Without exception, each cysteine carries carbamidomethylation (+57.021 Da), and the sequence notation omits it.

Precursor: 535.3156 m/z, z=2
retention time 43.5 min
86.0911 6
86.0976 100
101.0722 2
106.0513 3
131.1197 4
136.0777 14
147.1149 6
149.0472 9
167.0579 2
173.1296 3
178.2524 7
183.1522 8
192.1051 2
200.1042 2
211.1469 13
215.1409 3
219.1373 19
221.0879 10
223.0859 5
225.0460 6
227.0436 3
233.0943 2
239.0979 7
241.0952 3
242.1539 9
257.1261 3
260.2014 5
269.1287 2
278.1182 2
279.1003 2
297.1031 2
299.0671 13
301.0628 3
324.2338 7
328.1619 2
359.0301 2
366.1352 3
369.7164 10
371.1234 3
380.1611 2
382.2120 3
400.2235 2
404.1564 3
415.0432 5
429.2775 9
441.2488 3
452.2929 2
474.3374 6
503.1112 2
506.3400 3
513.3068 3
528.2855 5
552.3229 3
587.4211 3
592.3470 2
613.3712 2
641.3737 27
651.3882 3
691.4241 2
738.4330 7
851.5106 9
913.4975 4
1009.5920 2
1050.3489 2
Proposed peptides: {"LQQASLPLLS": 0.99}
Monoisotopic mass: 1068.6179 Da | Intensity explained: 55% | Observed mass: 1068.617 Da | Specificity: one end was not made by the enzyme
Labelled peaks: 86.10 [imm L/I]; 101.07 [imm Q]; 106.05 [y1]; 183.15 [int LP-CO]; 200.10 [int QA]; 211.15 [int LP]; 219.14 [y2]; 242.15 [b2]; 257.13 [int QQ]; 324.23 [int LPL]; 400.22 [int QASL]; 429.28 [y4]; 441.25 [b4]; 528.29 [b5]; 641.37 [b6]; 738.43 [b7]; 851.51 [b8]

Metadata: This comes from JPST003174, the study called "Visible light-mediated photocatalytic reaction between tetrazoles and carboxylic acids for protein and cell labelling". The digest was prepared with trypsin. Fragmented using HCD.